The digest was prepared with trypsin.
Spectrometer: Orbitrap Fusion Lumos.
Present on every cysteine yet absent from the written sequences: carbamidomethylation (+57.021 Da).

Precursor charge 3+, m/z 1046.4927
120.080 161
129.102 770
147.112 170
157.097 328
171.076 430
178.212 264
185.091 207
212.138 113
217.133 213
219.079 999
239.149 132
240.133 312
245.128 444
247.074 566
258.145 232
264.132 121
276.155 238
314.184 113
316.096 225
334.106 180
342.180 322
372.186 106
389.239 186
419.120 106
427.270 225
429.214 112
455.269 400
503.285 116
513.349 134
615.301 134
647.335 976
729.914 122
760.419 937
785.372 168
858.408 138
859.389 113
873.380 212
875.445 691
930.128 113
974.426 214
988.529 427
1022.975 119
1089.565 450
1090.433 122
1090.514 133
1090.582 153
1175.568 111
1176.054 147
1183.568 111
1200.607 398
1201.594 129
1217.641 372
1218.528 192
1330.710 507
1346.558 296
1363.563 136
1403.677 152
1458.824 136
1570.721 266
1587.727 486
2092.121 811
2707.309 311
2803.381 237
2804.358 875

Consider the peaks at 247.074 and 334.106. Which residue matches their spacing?
The step is 87.032; serine (S) has residue mass 87.032 and matches it.

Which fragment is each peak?
ion	m/z
y1	147.112
y2	276.155
y3	389.239
y4	503.285
y6	647.335
y7	760.419
y8	875.445
y9	988.529
y11	1217.641
y12	1330.710
y13	1458.824
y13++	729.914
y23	2707.309
y24	2804.358
b2	247.074
b3	334.106
y1-H2O	129.102
y2-H2O	258.145
y11-NH3	1200.607
b3-H2O	316.096
a2	219.079
int(SP-CO)	157.097
int(SP)	185.091
int(PF-CO)	217.133
int(PF)	245.128
int(PPF)	342.180
int(IGSN)	372.186
int(CEE)	419.120
int(SPPF)	429.214
F immonium	120.080

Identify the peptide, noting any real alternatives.
DMSPPFICEETDEQKLQTLDIGSNLEK
Confidence in the match: 99%
Alternative assignments: nothing close

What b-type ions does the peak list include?
b2 and b3.